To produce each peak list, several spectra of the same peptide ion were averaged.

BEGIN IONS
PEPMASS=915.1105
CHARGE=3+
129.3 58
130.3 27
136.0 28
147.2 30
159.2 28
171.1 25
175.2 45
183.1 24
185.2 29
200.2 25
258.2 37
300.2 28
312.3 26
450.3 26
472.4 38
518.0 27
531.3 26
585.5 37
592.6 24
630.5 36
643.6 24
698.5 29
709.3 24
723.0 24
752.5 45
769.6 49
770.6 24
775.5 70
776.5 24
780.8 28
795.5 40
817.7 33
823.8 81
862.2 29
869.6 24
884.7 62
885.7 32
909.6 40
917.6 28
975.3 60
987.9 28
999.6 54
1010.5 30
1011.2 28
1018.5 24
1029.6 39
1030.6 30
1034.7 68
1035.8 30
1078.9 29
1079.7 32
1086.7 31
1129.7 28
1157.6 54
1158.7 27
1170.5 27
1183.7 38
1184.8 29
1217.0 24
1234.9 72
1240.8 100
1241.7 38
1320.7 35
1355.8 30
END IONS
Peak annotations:
m/z 472.4: y(4)
m/z 585.5: y(5)
m/z 698.5: y(6)
m/z 769.6: y(7)
m/z 884.7: y(8)
m/z 999.6: y(9)
m/z 1086.7: y(10)
m/z 1183.7: y(11)
m/z 592.6: y(11)^2
m/z 1240.8: y(12)
m/z 1355.8: y(13)
m/z 975.3: y(18)^2
m/z 1010.5: y(19)^2
m/z 1129.7: y(21)^2
m/z 1234.9: y(23)^2
m/z 823.8: y(23)^3
m/z 795.5: b(8)
m/z 630.5: b(12)^2
m/z 752.5: b(14)^2
m/z 780.8: b(15)^2
m/z 987.9: b(19)^2
m/z 917.6: y(17)-H2O^2
m/z 258.2: b(3)-H2O
m/z 147.2: a(2)
m/z 175.2: y(1) or b(2)
m/z 909.6: parent-H2O^3
m/z 770.6: y(7)+i
m/z 885.7: y(8)+i
m/z 1184.8: y(11)+i
m/z 1241.7: y(12)+i
Assignment: SSTPLTHAPDHDEDGPSDDALLALLR
Reliability: very high
Next best: nothing close
PTMs: none; Chemical formula: C116H183N33O44; Cleavages seen: 15 of 25; Order not shown by the fragments: S1-T3, P4-L5, T6-H7, P9-D12, A23-R26

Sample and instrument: The sample comes from Zea mays. The fragments were produced by HCD. Low-resolution MS/MS; allow 0.5 m/z on fragment masses.